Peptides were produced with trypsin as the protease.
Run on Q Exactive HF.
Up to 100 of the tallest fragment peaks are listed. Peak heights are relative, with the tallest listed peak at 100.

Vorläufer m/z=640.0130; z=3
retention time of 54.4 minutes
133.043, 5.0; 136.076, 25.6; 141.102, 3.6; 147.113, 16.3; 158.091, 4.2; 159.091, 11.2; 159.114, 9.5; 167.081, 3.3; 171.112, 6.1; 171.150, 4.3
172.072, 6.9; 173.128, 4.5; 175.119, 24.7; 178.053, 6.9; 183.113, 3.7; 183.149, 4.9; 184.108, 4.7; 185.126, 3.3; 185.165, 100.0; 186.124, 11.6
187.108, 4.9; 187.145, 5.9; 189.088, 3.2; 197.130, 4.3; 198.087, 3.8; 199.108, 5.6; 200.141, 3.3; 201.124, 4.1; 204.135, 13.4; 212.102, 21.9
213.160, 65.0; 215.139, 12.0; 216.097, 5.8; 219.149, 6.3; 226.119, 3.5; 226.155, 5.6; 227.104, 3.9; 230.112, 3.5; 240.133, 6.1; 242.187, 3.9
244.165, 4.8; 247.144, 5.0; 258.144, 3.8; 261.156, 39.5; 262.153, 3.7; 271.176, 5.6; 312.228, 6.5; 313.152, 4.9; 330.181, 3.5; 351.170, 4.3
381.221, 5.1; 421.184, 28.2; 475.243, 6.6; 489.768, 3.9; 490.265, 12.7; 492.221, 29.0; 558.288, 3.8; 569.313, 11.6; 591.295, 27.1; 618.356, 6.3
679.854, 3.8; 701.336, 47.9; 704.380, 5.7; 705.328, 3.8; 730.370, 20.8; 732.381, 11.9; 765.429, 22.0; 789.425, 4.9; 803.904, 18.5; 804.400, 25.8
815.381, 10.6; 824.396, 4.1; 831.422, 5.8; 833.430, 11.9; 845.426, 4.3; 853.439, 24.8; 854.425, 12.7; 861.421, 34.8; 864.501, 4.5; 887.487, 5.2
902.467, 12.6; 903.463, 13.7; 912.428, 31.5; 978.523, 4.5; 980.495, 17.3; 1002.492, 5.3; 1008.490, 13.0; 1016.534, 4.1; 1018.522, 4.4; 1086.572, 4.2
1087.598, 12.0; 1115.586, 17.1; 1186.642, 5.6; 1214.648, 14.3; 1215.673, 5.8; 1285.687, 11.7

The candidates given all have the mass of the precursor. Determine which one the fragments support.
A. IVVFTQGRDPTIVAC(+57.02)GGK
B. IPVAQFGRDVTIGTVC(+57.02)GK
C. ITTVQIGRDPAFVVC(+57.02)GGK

Choice A (IVVFTQGRDPTIVAC(+57.02)GGK). b and y ions with a match: 16 for A, 2 for B and 5 for C.

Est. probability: 99%
Assignments: 133.043 (imm(C(cam))); 147.113 (y1); 185.165 (a2); 186.124 (y2-H2O); 187.108 (y2-NH3); 204.135 (y2); 213.160 (b2); 261.156 (y3); 312.228 (b3); 421.184 (y4); 492.221 (y5); 591.295 (y6); 679.854 (y13++); 704.380 (y7); 730.370 (y14++); 803.904 (y15++); 804.400 (y15++ isotope); 853.439 (y16++); 902.467 (y9); 903.463 (y9 isotope); 1016.534 (b9); 1214.648 (b11)
Probable co-eluting peptide: IRNGQYEFPNPEWNR, charge 3, m/z 640.64; its peaks: 175.119 (y1); 475.243 (y3); 569.313 (b5); 701.336 (y5); 732.381 (b6); 815.381 (y6); 861.421 (b7); 912.428 (y7); 1008.490 (b8)